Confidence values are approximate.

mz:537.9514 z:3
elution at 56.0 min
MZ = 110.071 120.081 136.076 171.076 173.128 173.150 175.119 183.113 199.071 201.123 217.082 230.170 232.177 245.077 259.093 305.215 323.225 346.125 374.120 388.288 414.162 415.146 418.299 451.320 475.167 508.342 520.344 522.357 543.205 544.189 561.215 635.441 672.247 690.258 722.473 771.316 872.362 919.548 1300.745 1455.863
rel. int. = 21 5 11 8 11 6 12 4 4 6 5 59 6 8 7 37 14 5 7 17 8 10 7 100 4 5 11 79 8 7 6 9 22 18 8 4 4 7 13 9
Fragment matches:
y1: 451.320
y2: 522.357
y3: 635.441
y4: 722.473
b5: 561.215
b6: 690.258
b2-NH3: 199.071
b4-H2O: 414.162
b4-NH3: 415.146
b5-H2O: 543.205
b5-NH3: 544.189
b6-H2O: 672.247
b7-H2O: 771.316
b8-H2O: 872.362
internal-VT-CO: 173.128
internal-VT-H2O: 183.113
internal-VT: 201.123
internal-TD: 217.082
internal-DE: 245.077
internal-EE: 259.093
internal-TDE: 346.125
internal-DEE: 374.120
internal-TDEE: 475.167
intact tag: 305.215
Sequences that fit: {"QSTDEEVTSLAK[+304.2071]": "99%"}
Precursor mass error: -0.0 ppm | Explained intensity: 65% | Measured neutral mass: 1610.832 Da

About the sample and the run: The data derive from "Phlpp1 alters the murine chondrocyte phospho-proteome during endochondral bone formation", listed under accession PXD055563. Organism of origin: Mus musculus. Proteins were cut into peptides with trypsin. The peptides were measured on Orbitrap Fusion Lumos.